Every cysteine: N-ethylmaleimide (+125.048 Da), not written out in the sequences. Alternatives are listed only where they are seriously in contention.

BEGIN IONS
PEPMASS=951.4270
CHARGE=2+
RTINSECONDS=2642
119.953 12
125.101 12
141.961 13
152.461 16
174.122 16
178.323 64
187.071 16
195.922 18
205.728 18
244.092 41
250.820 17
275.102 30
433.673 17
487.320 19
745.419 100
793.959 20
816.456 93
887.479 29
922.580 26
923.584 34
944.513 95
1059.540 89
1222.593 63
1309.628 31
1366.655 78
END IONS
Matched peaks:
m/z 487.320: y5+
m/z 745.419: y9+
m/z 816.456: y10+
m/z 887.479: y11+
m/z 944.513: y12+
m/z 1059.540: y13+
m/z 1222.593: y14+
m/z 1309.628: y15+
m/z 1366.655: y16+
m/z 275.102: b2-H2O+
m/z 187.071: internal-GE
m/z 244.092: internal-GGE
ID: EYGGEGSYDGAAGGGSGGILK
P(correct): 90%
Modifications: none
Chemical formula: C80H120N22O32
Intensity explained: 71%
Bond coverage: 9 of 20
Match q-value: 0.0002
Observed mass: 1900.839 Da
Order not fixed by the main ion series: E1-E5, G13-S16, G17-K21

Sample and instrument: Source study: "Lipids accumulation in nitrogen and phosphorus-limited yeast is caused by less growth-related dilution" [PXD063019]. The study covers Yarrowia lipolytica and Rhodotorula toruloides. Cleavage enzyme: trypsin. Spectra were acquired by HCD fragmentation.